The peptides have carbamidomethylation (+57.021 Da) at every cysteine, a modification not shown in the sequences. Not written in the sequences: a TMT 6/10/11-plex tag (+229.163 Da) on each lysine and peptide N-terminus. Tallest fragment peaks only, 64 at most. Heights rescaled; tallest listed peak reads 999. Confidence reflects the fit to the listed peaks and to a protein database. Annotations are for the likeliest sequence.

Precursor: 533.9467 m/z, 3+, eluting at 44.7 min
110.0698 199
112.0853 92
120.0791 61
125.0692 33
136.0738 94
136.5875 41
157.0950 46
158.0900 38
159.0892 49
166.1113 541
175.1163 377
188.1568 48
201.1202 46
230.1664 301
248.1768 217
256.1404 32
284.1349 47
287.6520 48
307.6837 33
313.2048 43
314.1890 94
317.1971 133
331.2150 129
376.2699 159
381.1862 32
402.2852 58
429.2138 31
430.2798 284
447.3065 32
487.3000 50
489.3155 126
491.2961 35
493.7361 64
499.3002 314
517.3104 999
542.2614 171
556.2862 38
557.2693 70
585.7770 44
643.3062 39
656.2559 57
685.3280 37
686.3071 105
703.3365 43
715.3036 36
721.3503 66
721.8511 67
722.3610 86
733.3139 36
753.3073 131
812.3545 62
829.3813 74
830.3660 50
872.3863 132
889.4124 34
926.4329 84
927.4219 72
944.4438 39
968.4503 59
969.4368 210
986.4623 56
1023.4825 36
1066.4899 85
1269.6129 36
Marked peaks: [(175.1163, "y1 +R"), (331.2150, "y2 +R"), (166.1113, "y2^2"), (287.6520, "y4^2 +QD"), (703.3365, "y5 +E"), (889.4124, "y6 +W"), (986.4623, "y7 +P"), (493.7361, "y7^2"), (542.2614, "y8^2 +P"), (585.7770, "y9^2 +S"), (317.1971, "b1 +S"), (430.2798, "b2 +L"), (517.3104, "b3 +S"), (1269.6129, "b9"), (158.0900, "y1-17"), (313.2048, "y2-18"), (314.1890, "y2-17"), (429.2138, "y3-17"), (556.2862, "y4-18"), (557.2693, "y4-17"), (685.3280, "y5-18"), (686.3071, "y5-17"), (872.3863, "y6-17"), (968.4503, "y7-18"), (969.4368, "y7-17"), (1066.4899, "y8-17"), (499.3002, "b3-18"), (402.2852, "a2"), (489.3155, "a3"), (201.1202, "int. LS"), (256.1404, "int. PW-28"), (284.1349, "int. PW"), (381.1862, "int. PPW"), (656.2559, "int. PWEQD"), (753.3073, "int. PPWEQD"), (812.3545, "int. PWEQDR"), (112.0853, "imm(R-17)"), (159.0892, "imm(W)"), (230.1664, "whole tag")]
Proposed sequence: SLSPPWEQDRR
Confidence: high
Modified residues: only the fixed ones | Molecular formula: C67[13C]4H111N20[15N]O21 | Bond coverage: 9 of 10 | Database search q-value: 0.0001 | Protein match: Melanoma inhibitory activity protein 2 (Mia2, Q91ZV0) | Residues: 1188-1198

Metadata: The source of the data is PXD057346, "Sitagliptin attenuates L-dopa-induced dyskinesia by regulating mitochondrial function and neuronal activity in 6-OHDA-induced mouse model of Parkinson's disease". Sample origin: Mus musculus. Conditions of this sample: run type: fraction series; material: striatum; mixed conditions: vehicle + L-dopa and sitagliptin + L-dopa; fraction: fraction 01. The peptides come from proteins digested with trypsin. Instrument: Orbitrap Exploris 240 (fragmentation by HCD).